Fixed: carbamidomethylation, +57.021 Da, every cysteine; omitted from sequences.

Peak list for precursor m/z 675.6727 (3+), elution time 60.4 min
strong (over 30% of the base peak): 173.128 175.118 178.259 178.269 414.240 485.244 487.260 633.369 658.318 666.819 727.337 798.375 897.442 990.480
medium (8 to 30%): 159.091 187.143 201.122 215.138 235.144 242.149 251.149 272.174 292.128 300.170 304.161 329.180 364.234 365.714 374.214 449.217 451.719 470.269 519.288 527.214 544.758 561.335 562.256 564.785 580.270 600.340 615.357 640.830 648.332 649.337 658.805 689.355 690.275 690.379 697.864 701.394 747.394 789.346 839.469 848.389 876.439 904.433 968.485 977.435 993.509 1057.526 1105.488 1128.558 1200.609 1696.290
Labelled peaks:
- 173.128: a2
- 175.118: y1
- 201.122: b2
- 242.149: internal-AAV
- 292.128: internal-YGA
- 304.161: y2
- 329.180: b3
- 562.256: y4-H2O
- 564.785: b11^2
- 580.270: y4
- 633.369: b6-H2O
- 640.830: b13-H2O^2
- 658.318: internal-PKPDYG
- 727.337: y5
- 798.375: y6
- 897.442: y7
- 904.433: y16-NH3^2
- 968.485: y8
- 1057.526: b10
- 1128.558: b11
First choice: TVQPKPDYGAAVAFFEER
Assignment confidence: very strong
Calculated monoisotopic mass: 2024.0003 Da
Cleavages seen: 9 of 17
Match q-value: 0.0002
Neutral mass: 2023.996 Da
Residues the ladder does not order: T1-V2, P4-A10, F15-E16
Likely interfering peptide: LHLPTAPPPLNEGESLVSR (3+, m/z 676.37): b2 251.149, b3 364.234, y5 561.335, y6 690.379, y7 747.394, y8 876.439, y9 990.480, y11 1200.609

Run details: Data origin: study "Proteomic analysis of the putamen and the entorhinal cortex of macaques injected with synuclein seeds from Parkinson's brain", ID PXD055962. Baboons were injected in the striatum with small or large alpha-synuclein proteopathic seeds purified from Parkinson's disease brains to study prion-like spreading in primates. Proteomics of the putamen (local) and entorhinal cortex (distant) was performed to assess temporal and spatial responses to seed injection. Proteins were subjected to digestion with trypsin. Data were collected with HCD fragmentation on Orbitrap Fusion Lumos.